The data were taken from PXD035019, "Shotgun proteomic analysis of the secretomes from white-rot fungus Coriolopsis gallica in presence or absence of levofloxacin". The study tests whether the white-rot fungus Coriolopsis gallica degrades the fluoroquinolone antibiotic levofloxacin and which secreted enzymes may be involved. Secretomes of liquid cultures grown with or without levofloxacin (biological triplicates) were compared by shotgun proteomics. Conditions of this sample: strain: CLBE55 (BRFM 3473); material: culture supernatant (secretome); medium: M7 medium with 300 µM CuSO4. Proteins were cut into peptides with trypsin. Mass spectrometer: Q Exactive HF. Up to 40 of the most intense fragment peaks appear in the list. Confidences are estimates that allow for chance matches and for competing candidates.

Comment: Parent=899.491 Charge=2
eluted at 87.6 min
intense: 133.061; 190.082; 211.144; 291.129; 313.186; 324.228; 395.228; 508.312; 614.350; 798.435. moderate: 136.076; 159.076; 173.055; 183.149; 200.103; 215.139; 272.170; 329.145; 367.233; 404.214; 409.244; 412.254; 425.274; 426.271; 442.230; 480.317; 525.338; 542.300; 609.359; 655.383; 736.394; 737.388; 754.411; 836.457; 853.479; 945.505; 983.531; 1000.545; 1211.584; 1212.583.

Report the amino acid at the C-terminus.
N, asparagine.

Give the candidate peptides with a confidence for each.
1. QAILVNDVFPSPLITGN (prob. 99%)

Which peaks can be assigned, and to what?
{"y(1)": 133.061, "int. TG": 159.076, "y(2)-17": 173.055, "int. PL-28": 183.149, "y(2)": 190.082, "b(2)": 200.103, "int. PL": 211.144, "int. IT": 215.139, "y(3)": 291.129, "b(3)": 313.186, "int. PLI": 324.228, "int. VND": 329.145, "int. PSPL": 395.228, "y(4)": 404.214, "b(4)-17": 409.244, "int. PLIT": 425.274, "b(4)": 426.271, "int. LVND": 442.230, "b(5)-17": 508.312, "b(5)": 525.338, "int. PSPLIT": 609.359, "y(6)": 614.350, "b(7)-18": 736.394, "b(7)-17": 737.388, "b(7)": 754.411, "y(8)": 798.435, "b(8)-17": 836.457, "b(8)": 853.479, "y(9)": 945.505, "b(9)": 1000.545}

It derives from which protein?
laccase (lac1, Q1W6B1), residues 44 to 60; number of other genes with the same peptide: 3.

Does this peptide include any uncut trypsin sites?
Zero missed sites.

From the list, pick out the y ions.
y1, y2, y3, y4, y6, y8 and y9.

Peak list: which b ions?
b2, b3, b4, b5, b7, b8 and b9.